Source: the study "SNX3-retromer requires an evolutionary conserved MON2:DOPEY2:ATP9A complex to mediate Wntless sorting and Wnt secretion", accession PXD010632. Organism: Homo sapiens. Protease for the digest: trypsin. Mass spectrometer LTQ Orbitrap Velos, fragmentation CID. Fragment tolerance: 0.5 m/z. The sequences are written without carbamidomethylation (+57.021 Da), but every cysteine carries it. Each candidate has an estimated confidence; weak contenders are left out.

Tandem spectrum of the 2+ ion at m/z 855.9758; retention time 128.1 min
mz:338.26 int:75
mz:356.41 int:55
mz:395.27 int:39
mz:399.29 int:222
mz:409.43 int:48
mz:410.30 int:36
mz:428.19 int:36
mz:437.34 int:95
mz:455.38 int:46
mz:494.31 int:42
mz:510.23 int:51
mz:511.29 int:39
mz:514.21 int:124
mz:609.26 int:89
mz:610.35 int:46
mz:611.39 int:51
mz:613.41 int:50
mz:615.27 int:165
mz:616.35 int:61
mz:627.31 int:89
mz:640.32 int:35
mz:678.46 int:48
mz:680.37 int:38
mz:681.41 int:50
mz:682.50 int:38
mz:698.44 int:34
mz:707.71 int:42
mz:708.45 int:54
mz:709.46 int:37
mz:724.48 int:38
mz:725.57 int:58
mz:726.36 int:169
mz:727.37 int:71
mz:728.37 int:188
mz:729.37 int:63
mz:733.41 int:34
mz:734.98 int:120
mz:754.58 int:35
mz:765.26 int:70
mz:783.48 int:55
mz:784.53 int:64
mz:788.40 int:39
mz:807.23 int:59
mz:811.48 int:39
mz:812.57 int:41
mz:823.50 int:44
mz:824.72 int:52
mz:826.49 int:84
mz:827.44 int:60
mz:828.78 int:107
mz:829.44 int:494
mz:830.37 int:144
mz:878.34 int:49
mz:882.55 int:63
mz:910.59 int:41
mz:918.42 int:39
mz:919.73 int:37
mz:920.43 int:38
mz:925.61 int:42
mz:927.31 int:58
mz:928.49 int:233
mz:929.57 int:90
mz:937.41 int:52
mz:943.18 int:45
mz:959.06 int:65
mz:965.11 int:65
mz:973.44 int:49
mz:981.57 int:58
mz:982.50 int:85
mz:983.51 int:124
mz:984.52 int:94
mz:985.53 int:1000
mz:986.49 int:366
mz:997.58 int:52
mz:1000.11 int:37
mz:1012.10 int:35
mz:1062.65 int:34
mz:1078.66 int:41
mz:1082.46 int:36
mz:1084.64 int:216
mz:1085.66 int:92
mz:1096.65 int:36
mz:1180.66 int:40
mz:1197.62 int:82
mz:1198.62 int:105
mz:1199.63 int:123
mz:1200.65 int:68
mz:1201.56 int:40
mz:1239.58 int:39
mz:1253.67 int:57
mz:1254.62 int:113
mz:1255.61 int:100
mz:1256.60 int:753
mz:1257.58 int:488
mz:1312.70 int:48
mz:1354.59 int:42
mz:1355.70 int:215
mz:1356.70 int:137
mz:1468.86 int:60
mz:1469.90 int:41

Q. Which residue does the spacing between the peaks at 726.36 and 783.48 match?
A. The spacing comes out at 57.12. That corresponds to glycine (G), residue mass 57.02.

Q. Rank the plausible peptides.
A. EILVGDVGVTITDPFK[Label:13C(6)15N(2)]
Confidence: secure, 99%
Also possible: -

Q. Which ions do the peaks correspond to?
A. b3-18 = 338.26, y3 = 399.29, b4-18 = 437.34, b4 = 455.38, b5-18 = 494.31, y4 = 514.21, b6-18 = 609.26, b6-18 13C = 610.35, y5 = 615.27, y5 13C = 616.35, b6 = 627.31, a7 = 698.44, b7-18 = 708.45, b7 = 726.36, b7 13C = 727.37, y6 = 728.37, y6 13C = 729.37, y14^2+ = 734.98, b8 = 783.48, y7-18 = 811.48, y7 = 829.44, y7 13C = 830.37, b9 = 882.55, y8 = 928.49, y8 13C = 929.57, b10 = 983.51, b10 13C = 984.52, y9 = 985.53, y9 13C = 986.49, b11-18 = 1078.66, y10 = 1084.64, y10 13C = 1085.66, b11 = 1096.65, b12 = 1197.62, y11 = 1199.63, y11 13C = 1200.65, y12-17 = 1239.58, y12 = 1256.60, y12 13C = 1257.58, b13 = 1312.70, y13 = 1355.70, y13 13C = 1356.70, y14 = 1468.86, y14 13C = 1469.90

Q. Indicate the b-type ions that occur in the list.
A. b4, b6, b7, b8, b9, b10, b11, b12 and b13.

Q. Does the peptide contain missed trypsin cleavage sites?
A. No, none.